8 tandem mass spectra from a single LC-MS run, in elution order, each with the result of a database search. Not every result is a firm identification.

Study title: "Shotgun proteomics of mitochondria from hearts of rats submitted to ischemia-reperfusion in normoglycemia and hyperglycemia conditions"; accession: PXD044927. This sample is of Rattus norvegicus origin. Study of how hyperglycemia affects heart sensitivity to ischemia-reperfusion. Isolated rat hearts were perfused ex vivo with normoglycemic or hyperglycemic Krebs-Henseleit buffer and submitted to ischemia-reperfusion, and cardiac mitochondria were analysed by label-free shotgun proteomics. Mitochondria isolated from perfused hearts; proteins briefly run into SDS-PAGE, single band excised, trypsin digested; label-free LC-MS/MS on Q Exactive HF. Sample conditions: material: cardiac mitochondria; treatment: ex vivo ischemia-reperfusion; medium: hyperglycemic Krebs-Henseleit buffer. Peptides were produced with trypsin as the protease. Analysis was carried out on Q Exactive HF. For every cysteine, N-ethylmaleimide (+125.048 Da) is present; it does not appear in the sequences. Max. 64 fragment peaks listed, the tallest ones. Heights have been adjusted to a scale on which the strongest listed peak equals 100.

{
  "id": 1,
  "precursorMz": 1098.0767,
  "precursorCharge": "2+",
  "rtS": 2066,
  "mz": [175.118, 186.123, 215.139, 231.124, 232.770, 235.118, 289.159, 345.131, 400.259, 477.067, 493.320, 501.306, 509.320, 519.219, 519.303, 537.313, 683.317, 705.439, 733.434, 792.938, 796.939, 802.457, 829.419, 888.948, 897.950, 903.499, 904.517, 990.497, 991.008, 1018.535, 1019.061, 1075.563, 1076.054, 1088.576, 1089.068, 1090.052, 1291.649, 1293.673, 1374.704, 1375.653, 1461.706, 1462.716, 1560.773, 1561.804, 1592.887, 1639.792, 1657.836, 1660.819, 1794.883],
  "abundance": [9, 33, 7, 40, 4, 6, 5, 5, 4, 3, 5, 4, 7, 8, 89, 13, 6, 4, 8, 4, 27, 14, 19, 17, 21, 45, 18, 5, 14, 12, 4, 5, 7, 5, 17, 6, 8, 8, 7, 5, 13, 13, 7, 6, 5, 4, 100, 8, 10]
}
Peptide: TLGKHPVSCKDTPGFIVNR with an M+1 precursor (confidence 99%)
Assignments: y1 at 175.118, int. GK at 186.123, b2 at 215.139, int. HP at 235.118, y2 at 289.159, b4 at 400.259, y4 at 501.306, a5 at 509.320, b5-18 at 519.303, b5 at 537.313, a7 at 705.439, b7 at 733.434, y7 at 802.457, y14^2+ at 829.419, y15-18^2+ at 888.948, y15^2+ at 897.950, y8 at 903.499, y17^2+ at 990.497, y9 at 1018.535, p-18^2+ at 1088.576, p-17^2+ at 1089.068, b11 at 1291.649, y11 at 1374.704, b12-17 at 1375.653, y12 at 1461.706, y12 isotope at 1462.716, y13 at 1560.773, y14 at 1657.836, y15 at 1794.883

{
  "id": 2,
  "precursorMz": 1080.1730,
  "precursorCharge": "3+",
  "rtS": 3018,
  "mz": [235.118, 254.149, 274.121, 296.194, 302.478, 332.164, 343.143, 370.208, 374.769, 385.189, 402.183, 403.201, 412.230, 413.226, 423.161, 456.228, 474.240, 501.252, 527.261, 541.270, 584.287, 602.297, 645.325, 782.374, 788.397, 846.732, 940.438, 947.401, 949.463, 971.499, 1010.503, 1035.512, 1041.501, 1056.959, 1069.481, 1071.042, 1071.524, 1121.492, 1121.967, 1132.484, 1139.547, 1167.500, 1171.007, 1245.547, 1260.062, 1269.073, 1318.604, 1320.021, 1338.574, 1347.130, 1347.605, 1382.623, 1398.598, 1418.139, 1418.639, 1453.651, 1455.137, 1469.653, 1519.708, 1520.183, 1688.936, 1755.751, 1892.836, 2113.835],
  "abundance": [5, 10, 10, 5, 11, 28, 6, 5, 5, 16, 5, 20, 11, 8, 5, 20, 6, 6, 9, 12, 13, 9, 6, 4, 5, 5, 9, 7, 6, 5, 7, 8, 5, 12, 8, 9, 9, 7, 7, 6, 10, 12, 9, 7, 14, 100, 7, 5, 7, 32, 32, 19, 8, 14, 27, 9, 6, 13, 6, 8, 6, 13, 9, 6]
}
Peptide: SIMAAAGVPVVEGYHGNDQSDECLKEHAGK with an M+1 precursor (confidence 99%)
Assignments: int. GVP at 254.149, int. MAA at 274.121, int. VPV at 296.194, b3 at 332.164, b4-18 at 385.189, b4 at 403.201, y4 at 412.230, b5-18 at 456.228, b5 at 474.240, b6-18 at 527.261, y5 at 541.270, b7-18 at 584.287, b7 at 602.297, int. PVVEGY at 645.325, b19-17^2+ at 940.438, y8 at 1010.503, y18^2+ at 1056.959, y19^2+ at 1121.492, y9 at 1139.547, y20^2+ at 1171.007, y22-18^2+ at 1260.062, y22^2+ at 1269.073, y23^2+ at 1318.604, y24^2+ at 1347.130, y25^2+ at 1382.623, y26^2+ at 1418.139, y26^2+ isotope at 1418.639, y27^2+ at 1453.651, y12 at 1469.653, y15 at 1755.751, y16 at 1892.836

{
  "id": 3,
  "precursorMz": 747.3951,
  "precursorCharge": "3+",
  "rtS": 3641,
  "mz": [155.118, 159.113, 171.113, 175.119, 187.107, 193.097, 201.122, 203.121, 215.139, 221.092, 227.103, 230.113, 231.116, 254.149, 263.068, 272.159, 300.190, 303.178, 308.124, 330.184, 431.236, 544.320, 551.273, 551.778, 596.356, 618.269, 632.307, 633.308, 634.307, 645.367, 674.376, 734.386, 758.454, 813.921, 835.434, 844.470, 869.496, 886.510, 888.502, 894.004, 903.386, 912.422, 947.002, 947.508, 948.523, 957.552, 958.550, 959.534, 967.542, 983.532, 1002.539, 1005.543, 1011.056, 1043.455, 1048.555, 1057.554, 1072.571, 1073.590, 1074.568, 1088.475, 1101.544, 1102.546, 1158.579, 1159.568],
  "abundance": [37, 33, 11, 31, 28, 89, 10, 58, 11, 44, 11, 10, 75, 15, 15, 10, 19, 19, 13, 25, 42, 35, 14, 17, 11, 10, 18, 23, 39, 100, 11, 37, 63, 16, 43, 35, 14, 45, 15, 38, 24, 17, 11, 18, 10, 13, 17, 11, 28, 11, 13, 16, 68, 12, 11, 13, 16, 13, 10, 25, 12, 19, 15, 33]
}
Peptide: SVLMGTKDTVTTGLTGTMNLAK with an M+1 precursor (confidence 90%)
Assignments: a2 at 159.113, b2 at 187.107, y2-17 at 201.122, b3 at 300.190, y6-18^2+ at 330.184, b4 at 431.236, y7 at 734.386, y8 at 835.434, y9 at 948.523, y10 at 1005.543

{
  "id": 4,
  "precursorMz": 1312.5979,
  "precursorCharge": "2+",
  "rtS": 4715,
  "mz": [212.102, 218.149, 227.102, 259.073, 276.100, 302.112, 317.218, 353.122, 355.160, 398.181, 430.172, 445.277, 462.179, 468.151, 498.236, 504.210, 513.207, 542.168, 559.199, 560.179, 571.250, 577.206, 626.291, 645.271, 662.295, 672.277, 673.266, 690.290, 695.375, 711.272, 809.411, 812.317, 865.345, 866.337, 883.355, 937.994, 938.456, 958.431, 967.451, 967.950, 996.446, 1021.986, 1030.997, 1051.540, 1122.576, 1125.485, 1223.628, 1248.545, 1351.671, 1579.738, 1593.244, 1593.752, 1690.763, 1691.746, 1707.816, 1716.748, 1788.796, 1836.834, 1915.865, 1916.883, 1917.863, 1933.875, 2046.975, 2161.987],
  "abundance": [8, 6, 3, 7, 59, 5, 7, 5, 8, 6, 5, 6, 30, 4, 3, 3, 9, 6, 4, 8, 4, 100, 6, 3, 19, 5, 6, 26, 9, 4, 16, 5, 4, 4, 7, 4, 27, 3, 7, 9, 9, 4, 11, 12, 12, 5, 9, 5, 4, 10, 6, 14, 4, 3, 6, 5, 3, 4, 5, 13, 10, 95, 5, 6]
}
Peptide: M[Oxidation]QWDIPEQCQTAIENSYQVAK with an M+1 precursor (confidence 99%)
Assignments: b2-64 at 212.102, y2 at 218.149, int. PE at 227.102, b2-17 at 259.073, b2 at 276.100, int. WD at 302.112, y3 at 317.218, int. PEQ at 355.160, b3-64 at 398.181, int. QWD at 430.172, y4 at 445.277, b3 at 462.179, b4-64 at 513.207, b4-18 at 559.199, b4-17 at 560.179, b4 at 577.206, b5-64 at 626.291, a5 at 662.295, b5-18 at 672.277, b5-17 at 673.266, b5 at 690.290, y6 at 695.375, int. PEQCQ at 711.272, y7 at 809.411, int. PEQCQT at 812.317, y8 at 938.456, y16^2+ at 967.451, y16^2+ isotope at 967.950, y9 at 1051.540, y10 at 1122.576, y11 at 1223.628, y12 at 1351.671, y13 at 1579.738, y14-17 at 1690.763, y15 at 1836.834, y16-18 at 1915.865, y16-18 isotope at 1916.883, y16 at 1933.875, y17 at 2046.975, y18 at 2161.987

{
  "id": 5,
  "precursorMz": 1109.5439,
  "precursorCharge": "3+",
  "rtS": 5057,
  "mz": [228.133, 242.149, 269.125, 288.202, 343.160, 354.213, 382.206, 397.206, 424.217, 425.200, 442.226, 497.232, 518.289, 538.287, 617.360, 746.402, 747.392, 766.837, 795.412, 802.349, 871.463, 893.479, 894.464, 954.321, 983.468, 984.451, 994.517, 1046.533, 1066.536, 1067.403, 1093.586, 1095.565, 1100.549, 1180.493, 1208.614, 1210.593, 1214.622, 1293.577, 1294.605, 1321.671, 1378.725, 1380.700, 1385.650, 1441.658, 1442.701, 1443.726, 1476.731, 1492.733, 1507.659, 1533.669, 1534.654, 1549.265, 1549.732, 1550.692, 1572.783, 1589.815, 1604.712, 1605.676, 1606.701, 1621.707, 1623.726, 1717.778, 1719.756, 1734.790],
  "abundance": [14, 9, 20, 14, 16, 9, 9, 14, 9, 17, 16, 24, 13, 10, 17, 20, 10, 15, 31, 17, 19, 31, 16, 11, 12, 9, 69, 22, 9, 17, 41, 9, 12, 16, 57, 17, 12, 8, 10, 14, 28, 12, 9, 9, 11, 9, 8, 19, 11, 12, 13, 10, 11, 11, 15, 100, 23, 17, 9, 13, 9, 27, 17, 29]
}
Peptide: QVDVLIDTCHGEDALPNGLDVTFEVTELR with an M+3 precursor (confidence 99%)
Assignments: b2 at 228.133, int. PNG at 269.125, y2 at 288.202, b3 at 343.160, int. LPNG at 382.206, int. DALP at 397.206, b4-18 at 424.217, b4-17 at 425.200, b4 at 442.226, int. PNGLD at 497.232, y4 at 518.289, b5-17 at 538.287, y5 at 617.360, y6 at 746.402, b13-18^2+ at 766.837, y14^2+ at 795.412, b14-18^2+ at 802.349, y7 at 893.479, y8 at 994.517, y9 at 1093.586, y10 at 1208.614, y12 at 1378.725, b13-17 at 1533.669, b13 at 1550.692, y14-17 at 1572.783, y14 at 1589.815, b14 at 1621.707, b15-17 at 1717.778, b15 at 1734.790

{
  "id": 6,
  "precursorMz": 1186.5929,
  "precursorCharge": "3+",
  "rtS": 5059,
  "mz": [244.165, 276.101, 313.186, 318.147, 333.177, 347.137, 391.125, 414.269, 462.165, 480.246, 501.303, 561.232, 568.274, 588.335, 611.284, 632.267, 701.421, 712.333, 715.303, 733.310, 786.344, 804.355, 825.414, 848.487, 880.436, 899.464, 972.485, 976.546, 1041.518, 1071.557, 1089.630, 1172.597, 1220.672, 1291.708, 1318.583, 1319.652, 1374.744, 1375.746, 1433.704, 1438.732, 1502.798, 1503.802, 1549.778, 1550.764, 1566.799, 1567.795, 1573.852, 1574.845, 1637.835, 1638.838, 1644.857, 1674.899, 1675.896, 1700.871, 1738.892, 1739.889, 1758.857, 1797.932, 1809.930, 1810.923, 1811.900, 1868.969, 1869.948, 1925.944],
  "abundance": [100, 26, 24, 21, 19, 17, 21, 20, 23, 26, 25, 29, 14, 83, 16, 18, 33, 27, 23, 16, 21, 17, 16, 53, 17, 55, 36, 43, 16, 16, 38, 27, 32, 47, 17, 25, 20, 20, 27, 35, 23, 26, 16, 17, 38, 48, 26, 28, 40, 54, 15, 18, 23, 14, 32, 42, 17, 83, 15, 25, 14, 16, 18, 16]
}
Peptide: VNVKNEEIDEM[Oxidation]IKEAPGPINFTVFLTMFGEK with an M+2 precursor (confidence 50%); else VNVKN[Deamidated]EEIDEM[Oxidation]IKEAPGPINFTVFLTMFGEK with an M+1 precursor (confidence 40%); else VN[Deamidated]VKNEEIDEM[Oxidation]IKEAPGPINFTVFLTMFGEK with an M+1 precursor (confidence 5%)
Assignments (top candidate): b3 at 313.186, y3 at 333.177, y4 at 480.246, y5 at 611.284, y6 at 712.333, y7 at 825.414, y16^2+ at 899.464, y8 at 972.485, b9 at 1041.518, y9 at 1071.557, y10 at 1172.597, y11 at 1319.652, y12 at 1433.704, y15 at 1700.871, b15 at 1758.857, y16 at 1797.932, y17 at 1868.969

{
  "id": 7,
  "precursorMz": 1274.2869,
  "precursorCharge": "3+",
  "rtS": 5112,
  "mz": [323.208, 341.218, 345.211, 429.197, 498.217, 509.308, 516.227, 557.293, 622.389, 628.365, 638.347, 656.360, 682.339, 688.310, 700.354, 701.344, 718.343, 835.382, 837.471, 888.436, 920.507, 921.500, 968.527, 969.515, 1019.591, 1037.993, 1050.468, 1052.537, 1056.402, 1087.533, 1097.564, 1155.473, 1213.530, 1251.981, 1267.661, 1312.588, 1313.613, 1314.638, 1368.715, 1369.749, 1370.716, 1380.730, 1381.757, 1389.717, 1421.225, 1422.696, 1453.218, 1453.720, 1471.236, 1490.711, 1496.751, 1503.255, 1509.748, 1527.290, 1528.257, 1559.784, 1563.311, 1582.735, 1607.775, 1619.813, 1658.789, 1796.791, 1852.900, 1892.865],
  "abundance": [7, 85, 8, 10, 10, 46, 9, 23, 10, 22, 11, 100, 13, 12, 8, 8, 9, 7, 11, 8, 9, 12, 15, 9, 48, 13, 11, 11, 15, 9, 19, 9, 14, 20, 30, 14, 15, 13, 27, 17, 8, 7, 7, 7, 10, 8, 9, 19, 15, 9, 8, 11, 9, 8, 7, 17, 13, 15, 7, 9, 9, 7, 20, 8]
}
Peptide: KAEEVVPPAMYQFSQYVCQQTGLEMSQLPAPPK with an M+1 precursor (confidence 90%)
Assignments: y3-18 at 323.208, y3 at 341.218, int. AEEV at 429.197, y5 at 509.308, b5 at 557.293, y6 at 622.389, a6 at 628.365, b6-18 at 638.347, b6 at 656.360, int. PPAMYQ at 688.310, y8 at 837.471, b9 at 921.500, y9 at 968.527, b10 at 1052.537, y10 at 1097.564, y12 at 1267.661, y13 at 1368.715, b13 at 1490.711, y14 at 1496.751, b14-18 at 1559.784, y27^2+ at 1582.735, y16 at 1852.900

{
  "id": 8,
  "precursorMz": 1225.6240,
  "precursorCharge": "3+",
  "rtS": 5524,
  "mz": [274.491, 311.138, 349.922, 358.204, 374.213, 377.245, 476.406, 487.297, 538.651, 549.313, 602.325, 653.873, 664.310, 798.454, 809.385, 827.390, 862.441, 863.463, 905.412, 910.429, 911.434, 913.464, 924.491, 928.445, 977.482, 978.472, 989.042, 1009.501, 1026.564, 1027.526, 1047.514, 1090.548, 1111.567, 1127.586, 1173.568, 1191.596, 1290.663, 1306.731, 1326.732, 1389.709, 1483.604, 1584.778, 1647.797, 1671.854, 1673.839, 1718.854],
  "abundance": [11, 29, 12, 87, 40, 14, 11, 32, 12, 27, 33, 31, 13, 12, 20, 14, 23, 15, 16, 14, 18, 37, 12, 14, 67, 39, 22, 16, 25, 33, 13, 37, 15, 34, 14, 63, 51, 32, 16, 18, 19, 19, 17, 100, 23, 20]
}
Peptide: YFVSSGSVTVNADSSVQLLAEEVVTLDM[Oxidation]LDLGAAR with an M+2 precursor (confidence 85%)
Assignments: b2 at 311.138, y7^2+ at 358.204, y4 at 374.213, y5 at 487.297, y6 at 602.325, b8-18 at 809.385, b8 at 827.390, y8 at 862.441, b9-18 at 910.429, b9-18 isotope at 911.434, y9-64 at 913.464, b9 at 928.445, b10-18 at 1009.501, y10 at 1090.548, y11 at 1191.596, y12 at 1290.663, y15 at 1647.797, y16 at 1718.854